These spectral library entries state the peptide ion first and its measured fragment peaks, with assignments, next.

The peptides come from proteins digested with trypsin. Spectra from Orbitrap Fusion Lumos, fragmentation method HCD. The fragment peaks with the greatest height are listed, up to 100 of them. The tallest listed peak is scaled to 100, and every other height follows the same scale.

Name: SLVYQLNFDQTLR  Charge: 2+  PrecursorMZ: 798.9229
1006.535   100 [y_8+]
893.451   90 [y_7+]
1297.659   73 [y_10+]
1134.593   70 [y_9+]
201.124   59 [b_2+]
300.193   52 [b_3+]
173.129   31 [a_2+]
779.409   25 [y_6+]
292.131   24 [internal YQ]
632.334   23 [y_5+]
138.056   22
136.077   17 [Y immonium]
517.311   15 [y_4+]
1117.572   15 [y_9-NH3+]
274.094   13
204.087   13
1070.539   12
1396.725   12 [y_11+]
227.175   10
1069.544   10
844.403   10
255.170   10
175.118   10 [y_1+]
391.200   9 [internal VYQ]
389.251   9 [y_3+]
463.258   8 [b_4+]
838.937   8
582.338   8
1035.019   8
199.180   7
168.065   7
235.144   7 [internal VY-CO]
178.233   7
558.793   7 [y_9-H2O++]
1133.607   7
435.263   7 [a_4+]
704.398   7 [b_6+]
263.140   7 [internal VY]
633.347   7
640.820   6 [y_10-NH3++]
126.054   6
1136.584   6
888.485   6
573.306   6 [b_5-H2O+]
120.080   6 [F immonium]
649.333   5 [y_10++]
985.478   5
186.075   5
288.204   5 [y_2+]
1280.632   5 [y_10-NH3+]
1084.050   5
405.214   5 [internal YQL]
195.088   5
244.166   5
291.674   5
366.142   5
591.315   5 [b_5+]
1068.539   5
181.097   5
201.105   4
876.416   4 [y_7-NH3+]
792.751   4
631.814   4
767.911   4
948.496   4
972.478   4
685.822   4
725.906   4
504.282   4 [internal LVYQ]
690.357   4 [y_11-NH3++]
1034.507   4
803.417   4
962.982   4
790.419   4 [p-NH3++]
568.305   4
826.388   4
129.102   4
200.139   4 [internal LN-CO]
185.164   3
519.251   3
1047.088   3
242.150   3 [internal QL]
795.926   3
686.391   3 [b_6-H2O+]
428.251   3
111.834   3
144.066   3
831.511   3
834.404   3
415.491   3
208.701   3
445.249   3 [b_4-H2O+]
144.179   3
147.112   3
326.243   3
527.221   3
228.134   3 [internal LN]
178.217   3
243.147   2
139.928   2
P(correct): 99%

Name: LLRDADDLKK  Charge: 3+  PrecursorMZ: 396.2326
129.103   100 [y_1-H2O+]
799.397   79 [b_7+]
686.312   76
537.303   72 [y_9++]
147.113   42 [y_1+]
194.650   31 [y_3++]
275.209   29 [y_2+]
143.119   28
927.493   28
620.354   27
571.285   26
388.295   24 [y_3+]
679.381   24
480.761   23 [y_8++]
130.087   23 [y_1-NH3+]
684.371   20 [b_6+]
498.306   20 [b_4+]
503.323   18 [y_4+]
249.162   17
619.350   16
271.177   16
499.296   16
573.227   15
136.076   15
199.181   14 [a_2+]
528.297   14 [y_9-H2O++]
516.318   13
618.353   12 [y_5+]
252.164   12 [y_4++]
458.202   10 [internal RDAD]
385.221   10 [internal LRD]
242.187   9 [internal LK]
260.197   9
422.216   8
781.383   6 [b_7-H2O+]
814.407   6
258.109   6
201.124   6
257.198   6 [y_2-H2O+]
249.656   5 [b_4++]
248.160   5
912.476   5 [b_8+]
945.503   5
456.257   5 [internal LRDA]
816.419   5
389.293   4
171.113   4
569.341   4 [b_5+]
420.191   4
471.756   4 [y_8-H2O++]
668.302   4
473.254   4
227.176   4 [b_2+]
689.385   4 [y_6+]
428.267   4
258.181   4 [y_2-NH3+]
129.114   4 [R immonium]
309.680   4 [y_5++]
175.119   4
187.072   4 [internal DA]
804.406   3 [y_7+]
608.313   3
426.321   3
541.354   3
178.223   3
519.293   3
286.147   3
799.226   3
678.321   3
288.205   3
386.219   3
520.268   3
612.388   2
457.253   2
345.195   2 [y_6++]
156.553   2
332.193   2
400.201   2 [b_7++]
569.252   2
345.822   2
602.336   2
463.238   2
556.199   2
909.487   2
561.292   2
159.076   2 [internal DA-CO]
388.248   2
805.425   2
601.343   2
402.249   2
318.758   2
644.335   2
185.057   2
225.098   2
815.399   2
498.231   2
277.156   2
157.133   2
292.129   2
143.108   2
P(correct): 99%

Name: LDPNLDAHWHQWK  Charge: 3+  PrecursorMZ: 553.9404
716.351   100 [y_11++]
444.256   84
477.903   81 [y_11+++]
773.367   42
201.124   35 [a_2+]
674.298   33
667.826   30 [y_10++]
229.119   28 [b_2+]
887.509   28
129.103   25 [y_1-H2O+]
187.144   21
643.417   20
183.113   20
610.803   20 [y_9++]
417.245   19
891.479   18
784.394   17 [y_5+]
530.331   17
790.454   16
245.096   15
1017.464   15
411.204   14
212.103   14
892.440   14
496.750   14 [y_7++]
931.465   13
823.512   13
550.262   12
147.112   12 [y_1+]
821.415   12
120.081   11
447.138   11
412.254   11
648.312   11 [internal PNLDAH]
333.191   11 [y_2+]
440.210   10 [b_4+]
673.310   10
178.224   10
472.566   10
318.176   10
472.232   10
215.138   9
536.252   9
598.307   9 [y_4+]
745.385   9
707.839   9 [y_11-NH3++]
244.165   8
921.459   8 [y_6+]
885.429   8
643.308   7
992.491   7 [y_7+]
1108.540   7
197.130   7
324.659   7
924.436   7
499.598   7
173.128   7
157.133   6
546.205   6
655.336   6
559.265   6
185.165   6
643.798   6
509.226   6
545.301   6
720.350   6
656.299   6
707.350   6 [y_11-H2O++]
178.238   6
235.109   6
263.141   6
325.188   6 [internal PNL]
193.096   6
276.101   5
110.071   5 [H immonium]
406.916   5
349.171   5
446.722   5
261.158   5
332.110   5
164.503   4
130.065   4
115.194   3
P(correct): 99%

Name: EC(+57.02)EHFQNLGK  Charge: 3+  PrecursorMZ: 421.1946
204.135   100 [y_2+]
120.081   96 [F immonium]
129.066   91
244.076   58
129.103   57 [y_1-H2O+]
538.173   52 [b_4-H2O+]
249.100   49 [internal EH-H2O]
706.391   48 [y_6+]
431.264   40 [y_4+]
147.113   39 [y_1+]
702.268   39
272.071   38 [b_2-H2O+]
317.220   38 [y_3+]
477.746   34 [y_8-H2O++]
469.231   33
110.072   32 [H immonium]
556.323   31
130.087   31 [y_1-NH3+]
542.300   31 [y_5-NH3+]
267.109   29 [internal EH]
175.120   29
693.346   26
685.248   25 [b_5-H2O+]
510.178   23
578.315   23
813.297   22 [b_6-H2O+]
186.125   21 [y_2-H2O+]
478.240   21 [y_8-NH3++]
413.717   21 [y_7-NH3++]
728.378   20
566.770   20 [y_9++]
657.244   19
689.364   19 [y_6-NH3+]
272.136   19
221.104   19
558.253   17 [y_9-NH3++]
927.337   17 [b_7-H2O+]
354.428   17
559.325   16 [y_5+]
414.237   16 [y_4-NH3+]
625.366   15
360.431   15
225.100   14
136.076   14
313.007   14
341.000   14
251.484   14
227.050   13
910.330   13
133.043   13 [C(cam) immonium]
288.205   12
181.061   11
363.704   11
486.753   11 [y_8++]
671.364   11
307.992   11
372.210   11
413.210   10
639.261   10
351.641   10
187.971   10
396.172   10
371.206   10
460.722   10
195.077   10
363.191   10
527.304   10
638.277   9
816.327   9
293.994   9
525.275   9
577.312   9
199.109   9
329.128   9
217.099   9
524.231   9
305.626   8
254.126   8
553.313   8
549.747   8
189.105   8
262.487   8
235.109   7
174.000   7
882.331   7
200.139   7 [internal NL-CO]
692.344   7
285.136   7 [internal HF]
348.427   7
677.363   7
374.991   7
684.263   7
348.756   7
112.088   7
541.319   7
257.140   6 [internal HF-CO]
165.103   6
741.364   6
257.492   6
228.135   6 [internal NL]
P(correct): 99%